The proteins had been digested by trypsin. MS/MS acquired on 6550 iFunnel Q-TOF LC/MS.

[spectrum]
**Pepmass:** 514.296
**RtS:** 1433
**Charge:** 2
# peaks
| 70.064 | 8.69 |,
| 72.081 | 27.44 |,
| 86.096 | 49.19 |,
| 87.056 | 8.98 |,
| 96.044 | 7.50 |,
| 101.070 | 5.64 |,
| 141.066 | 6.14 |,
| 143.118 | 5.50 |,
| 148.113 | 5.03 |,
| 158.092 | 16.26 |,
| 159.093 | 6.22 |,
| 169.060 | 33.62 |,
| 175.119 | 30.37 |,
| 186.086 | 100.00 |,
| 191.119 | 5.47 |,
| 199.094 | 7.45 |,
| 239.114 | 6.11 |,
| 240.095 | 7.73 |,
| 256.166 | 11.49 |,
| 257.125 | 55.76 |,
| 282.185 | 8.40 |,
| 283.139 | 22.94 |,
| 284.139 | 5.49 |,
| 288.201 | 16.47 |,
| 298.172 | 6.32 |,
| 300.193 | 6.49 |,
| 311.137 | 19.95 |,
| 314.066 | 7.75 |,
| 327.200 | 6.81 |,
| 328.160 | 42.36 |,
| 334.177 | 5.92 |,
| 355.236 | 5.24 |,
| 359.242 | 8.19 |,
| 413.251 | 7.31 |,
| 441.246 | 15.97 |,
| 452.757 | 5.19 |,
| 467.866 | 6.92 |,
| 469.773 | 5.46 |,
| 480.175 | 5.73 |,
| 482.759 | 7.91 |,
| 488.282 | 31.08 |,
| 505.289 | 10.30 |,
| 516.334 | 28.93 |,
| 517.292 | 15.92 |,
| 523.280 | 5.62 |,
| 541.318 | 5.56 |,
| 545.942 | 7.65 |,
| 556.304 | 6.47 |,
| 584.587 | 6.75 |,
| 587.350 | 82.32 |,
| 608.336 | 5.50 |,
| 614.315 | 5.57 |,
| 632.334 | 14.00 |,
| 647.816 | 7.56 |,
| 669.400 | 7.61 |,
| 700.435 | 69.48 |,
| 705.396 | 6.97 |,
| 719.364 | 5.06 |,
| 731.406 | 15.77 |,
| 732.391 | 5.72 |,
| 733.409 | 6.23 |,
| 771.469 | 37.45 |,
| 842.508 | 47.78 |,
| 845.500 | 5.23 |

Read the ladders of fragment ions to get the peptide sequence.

Precursor m/z = 514.296, charge = 2+, neutral mass = 1026.577 Da.

We read the y series from the C-terminus, starting from water plus a proton (19.018):
y1 175.119: +156.101 = R
y2 288.201: +113.082 = L/I
y3 359.242: +71.041 = A
y4 488.282: +129.040 = E
y5 587.350: +99.068 = V
y6 700.435: +113.085 = L/I
y7 771.469: +71.034 = A
y8 842.508: +71.039 = A
From the last y ion to the whole peptide (MH+): 185.08 = a gap, perhaps A + N, or G + Q

From a start of one proton (1.007), the b ions read from the N-terminal end:
b2 186.086: +185.079 = a gap, perhaps A + N, or G + Q
b3 257.125: +71.039 = A
b4 328.160: +71.035 = A
b5 441.246: +113.086 = L/I

Combined: (185.079 Da)AALVEALR. These steps give only the mass of each gap. L stands for leucine or isoleucine, which have the same mass.

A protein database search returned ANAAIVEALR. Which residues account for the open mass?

185.079 Da is AN, whose residues add up to 185.080.
The peptide's calculated mass is 1026.582 Da.

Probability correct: 0.99
Ion assignments: immonium V = 72.081 | immonium L/I = 86.096 | immonium N = 87.056 | a2 = 158.092 | b2-NH3 = 169.060 | y1 = 175.119 | b2 = 186.086 | b3-H2O = 239.114 | b3-NH3 = 240.095 | internal AAI = 256.166 | b3 = 257.125 | y2 = 288.201 | b4-NH3 = 311.137 | b4 = 328.160 | internal AAIV = 355.236 | y3 = 359.242 | y8-NH3²⁺ = 413.251 | b5 = 441.246 | y9-H2O²⁺ = 469.773 | y4 = 488.282 | prec-H2O²⁺ = 505.289 | b6-NH3 = 523.280 | y5 = 587.350 | y6 = 700.435 | y7 = 771.469 | y8 = 842.508